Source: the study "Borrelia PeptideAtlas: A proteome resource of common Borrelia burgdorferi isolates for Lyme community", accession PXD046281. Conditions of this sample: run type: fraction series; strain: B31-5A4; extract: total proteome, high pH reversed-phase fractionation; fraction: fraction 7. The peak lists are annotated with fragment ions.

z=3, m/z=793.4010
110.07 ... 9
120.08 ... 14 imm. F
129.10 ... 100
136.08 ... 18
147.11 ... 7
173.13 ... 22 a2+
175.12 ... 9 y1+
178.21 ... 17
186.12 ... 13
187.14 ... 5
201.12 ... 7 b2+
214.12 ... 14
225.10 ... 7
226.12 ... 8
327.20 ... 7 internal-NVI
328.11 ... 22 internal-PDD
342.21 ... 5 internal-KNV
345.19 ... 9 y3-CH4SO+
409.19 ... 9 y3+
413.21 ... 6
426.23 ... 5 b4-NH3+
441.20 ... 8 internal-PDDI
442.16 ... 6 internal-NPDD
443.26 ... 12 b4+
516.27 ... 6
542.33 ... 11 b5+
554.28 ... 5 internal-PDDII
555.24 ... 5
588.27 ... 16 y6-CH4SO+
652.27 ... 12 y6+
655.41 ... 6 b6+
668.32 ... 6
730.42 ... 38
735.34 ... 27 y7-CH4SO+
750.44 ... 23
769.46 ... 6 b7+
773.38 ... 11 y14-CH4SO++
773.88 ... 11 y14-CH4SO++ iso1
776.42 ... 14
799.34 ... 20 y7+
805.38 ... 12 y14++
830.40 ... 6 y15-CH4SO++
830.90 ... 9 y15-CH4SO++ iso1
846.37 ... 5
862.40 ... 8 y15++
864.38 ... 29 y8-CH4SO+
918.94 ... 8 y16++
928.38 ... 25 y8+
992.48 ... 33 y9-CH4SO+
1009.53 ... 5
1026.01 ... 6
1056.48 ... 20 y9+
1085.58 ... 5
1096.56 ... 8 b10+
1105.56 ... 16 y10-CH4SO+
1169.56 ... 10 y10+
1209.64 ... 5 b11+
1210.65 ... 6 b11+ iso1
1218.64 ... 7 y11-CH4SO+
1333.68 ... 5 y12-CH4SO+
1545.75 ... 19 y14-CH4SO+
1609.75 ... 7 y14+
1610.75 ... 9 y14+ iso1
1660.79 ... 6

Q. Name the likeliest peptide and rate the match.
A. {"SLKNVINPDDIIKEFGADSM[Oxidation]R": "90%"}